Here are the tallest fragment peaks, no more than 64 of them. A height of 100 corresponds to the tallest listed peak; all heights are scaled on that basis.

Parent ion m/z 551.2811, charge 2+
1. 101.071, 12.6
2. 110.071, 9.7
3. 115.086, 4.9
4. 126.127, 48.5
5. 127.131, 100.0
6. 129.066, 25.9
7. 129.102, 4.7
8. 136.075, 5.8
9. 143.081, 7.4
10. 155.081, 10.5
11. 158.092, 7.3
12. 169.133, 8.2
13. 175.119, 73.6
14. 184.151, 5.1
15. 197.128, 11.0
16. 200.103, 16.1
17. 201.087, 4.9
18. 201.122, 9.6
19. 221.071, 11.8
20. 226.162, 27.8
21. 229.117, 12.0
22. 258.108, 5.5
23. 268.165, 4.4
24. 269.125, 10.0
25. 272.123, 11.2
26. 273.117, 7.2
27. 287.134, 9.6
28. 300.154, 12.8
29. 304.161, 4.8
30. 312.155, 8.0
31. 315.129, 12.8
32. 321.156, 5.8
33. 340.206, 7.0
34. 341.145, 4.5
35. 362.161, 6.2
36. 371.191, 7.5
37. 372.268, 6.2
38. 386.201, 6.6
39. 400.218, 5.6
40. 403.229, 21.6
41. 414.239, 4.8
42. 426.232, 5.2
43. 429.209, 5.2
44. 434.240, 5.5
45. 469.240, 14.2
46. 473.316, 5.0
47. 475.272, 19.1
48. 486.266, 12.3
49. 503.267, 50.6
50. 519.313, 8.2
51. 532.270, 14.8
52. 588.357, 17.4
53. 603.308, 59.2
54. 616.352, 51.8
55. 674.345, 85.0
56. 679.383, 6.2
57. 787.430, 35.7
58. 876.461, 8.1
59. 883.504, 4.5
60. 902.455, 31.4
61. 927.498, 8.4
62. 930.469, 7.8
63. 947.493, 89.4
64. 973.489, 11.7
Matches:
* GAADLAAEVER	almost certain, 99%
Mods: none | Elemental formula: C45H76N14O18 | Intensity explained: 41% | Bond coverage: 9 of 10 | From protein: VOC family protein (KCV87_26695, A0AA45L530) | Residues: 71-81 | Organism: Actinosynnema pretiosum | Precursor neutral mass: 1100.548 Da | Residues whose order the peaks leave open: G1-A2
What each peak is: a(2) = 101.071; b(2) = 129.066; y(1)-NH3 = 158.092; y(1) = 175.119; b(3) = 200.103; int(AAD) = 258.108; int(AAE) = 272.123; y(2)-NH3 = 287.134; int(ADL) = 300.154; y(2) = 304.161; b(4) = 315.129; int(AADL) = 371.191; y(3)-NH3 = 386.201; y(3) = 403.229; y(4) = 532.270; y(5) = 603.308; y(6) = 674.345; y(7) = 787.430; y(8) = 902.455; y(9) = 973.489

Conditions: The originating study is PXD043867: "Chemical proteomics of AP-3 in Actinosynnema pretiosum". Sample organism: Actinosynnema pretiosum. Conditions of this sample: strain: ATCC 31280; material: mycelium cell lysate; genotype: wild type; extract: photoaffinity probe pull-down, streptavidin enrichment; tmt mix: dead-YNE control probe (126) and QG-YNE AP-3 probe (127). Proteins were digested with trypsin. Fragmentation by HCD; spectra measured on Orbitrap Fusion Lumos.